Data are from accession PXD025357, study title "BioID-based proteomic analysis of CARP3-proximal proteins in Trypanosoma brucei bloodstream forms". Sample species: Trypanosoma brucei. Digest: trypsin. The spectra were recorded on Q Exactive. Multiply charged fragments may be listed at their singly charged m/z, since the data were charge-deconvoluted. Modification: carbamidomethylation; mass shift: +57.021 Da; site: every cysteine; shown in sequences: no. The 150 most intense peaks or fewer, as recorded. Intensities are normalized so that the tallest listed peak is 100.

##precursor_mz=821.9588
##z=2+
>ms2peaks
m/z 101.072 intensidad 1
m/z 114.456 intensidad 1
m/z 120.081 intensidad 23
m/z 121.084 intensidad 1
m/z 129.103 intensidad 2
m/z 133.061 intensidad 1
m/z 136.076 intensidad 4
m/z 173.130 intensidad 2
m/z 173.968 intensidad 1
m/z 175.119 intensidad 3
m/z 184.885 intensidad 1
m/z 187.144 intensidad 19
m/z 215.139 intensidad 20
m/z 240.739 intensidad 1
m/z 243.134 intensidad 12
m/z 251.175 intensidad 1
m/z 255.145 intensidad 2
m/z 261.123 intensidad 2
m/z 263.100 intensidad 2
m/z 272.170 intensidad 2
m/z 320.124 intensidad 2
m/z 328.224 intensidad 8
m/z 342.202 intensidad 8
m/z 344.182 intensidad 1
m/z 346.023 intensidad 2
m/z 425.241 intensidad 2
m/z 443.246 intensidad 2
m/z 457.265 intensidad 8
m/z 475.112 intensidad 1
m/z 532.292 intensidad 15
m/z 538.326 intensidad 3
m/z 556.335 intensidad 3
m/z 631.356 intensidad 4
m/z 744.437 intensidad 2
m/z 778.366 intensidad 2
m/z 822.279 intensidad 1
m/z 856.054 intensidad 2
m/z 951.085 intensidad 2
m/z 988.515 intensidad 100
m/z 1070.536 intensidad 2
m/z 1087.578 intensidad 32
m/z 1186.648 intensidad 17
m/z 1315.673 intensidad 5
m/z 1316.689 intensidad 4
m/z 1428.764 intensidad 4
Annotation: y(8) 988.515, y(9) 1087.578, b(2) 215.139, a(2) 187.144, y(10) 1186.648, int. LE 243.134, b(3) 328.224, int. LEV 342.202, b(4) 457.265, y(11) 1315.673, y(12) 1428.764, y(1) 175.119, b(5) 556.335, b(5)-H2O 538.326, y(6) 778.366, int. EVVP 425.241, y(9)-NH3 1070.536, int. LET 344.182
Suggested sequence: TLLEVVPLETLMER (secure)
Mods: none | Elemental formula: C73H127N17O23S | Calculated monoisotopic mass: 1641.9011 Da | Error: +1.2 ppm | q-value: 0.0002 | Source protein: NAD-specific glutamate dehydrogenase (Tb09.160.4310, Q38EX6) | Protein positions: 933-946 | Taxon: Trypanosoma brucei | Neutral mass: 1641.903 Da | Order not fixed by the main ion series: T1-L2, P7-L8, E9-E13